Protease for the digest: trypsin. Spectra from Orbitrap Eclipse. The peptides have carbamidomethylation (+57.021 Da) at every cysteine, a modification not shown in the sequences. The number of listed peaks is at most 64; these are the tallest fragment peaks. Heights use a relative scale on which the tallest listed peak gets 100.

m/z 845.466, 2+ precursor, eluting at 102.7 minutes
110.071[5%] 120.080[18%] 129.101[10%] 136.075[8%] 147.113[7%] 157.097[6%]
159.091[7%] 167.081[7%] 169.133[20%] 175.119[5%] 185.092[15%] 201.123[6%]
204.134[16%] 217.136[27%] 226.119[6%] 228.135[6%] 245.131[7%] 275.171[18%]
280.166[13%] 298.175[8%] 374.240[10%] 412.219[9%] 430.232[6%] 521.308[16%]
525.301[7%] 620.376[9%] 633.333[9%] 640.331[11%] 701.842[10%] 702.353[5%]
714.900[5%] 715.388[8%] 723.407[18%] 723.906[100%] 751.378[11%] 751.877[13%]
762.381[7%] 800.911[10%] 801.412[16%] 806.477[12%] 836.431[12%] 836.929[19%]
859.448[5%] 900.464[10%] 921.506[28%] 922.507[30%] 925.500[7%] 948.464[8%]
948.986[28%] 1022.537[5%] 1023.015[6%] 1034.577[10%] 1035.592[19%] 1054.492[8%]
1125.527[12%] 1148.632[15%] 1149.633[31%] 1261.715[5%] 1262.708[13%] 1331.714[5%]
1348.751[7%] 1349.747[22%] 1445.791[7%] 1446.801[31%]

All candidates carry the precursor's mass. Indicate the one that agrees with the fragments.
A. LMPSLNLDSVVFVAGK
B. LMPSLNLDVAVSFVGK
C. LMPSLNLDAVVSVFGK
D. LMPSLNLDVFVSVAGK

Choose A, LMPSLNLDSVVFVAGK. The number of matched b and y ions is 15 for A, 11 for B, 11 for C and 13 for D.

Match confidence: 0.99
Fragment assignments: [(120.080, "Imm-F"), (129.101, "y1-H2O"), (147.113, "y1"), (204.134, "y2"), (217.136, "a2"), (228.135, "VAG internal"), (245.131, "b2"), (275.171, "y3"), (280.166, "PSL-H2O internal"), (298.175, "PSL internal"), (374.240, "y4"), (412.219, "PSLN internal"), (521.308, "y5"), (525.301, "PSLNL internal"), (620.376, "y6"), (640.331, "PSLNLD internal"), (723.407, "y14++"), (806.477, "y8"), (921.506, "y9"), (922.507, "y9 iso1"), (1034.577, "y10"), (1148.632, "y11"), (1261.715, "y12"), (1331.714, "y13-NH3"), (1348.751, "y13"), (1445.791, "y14")]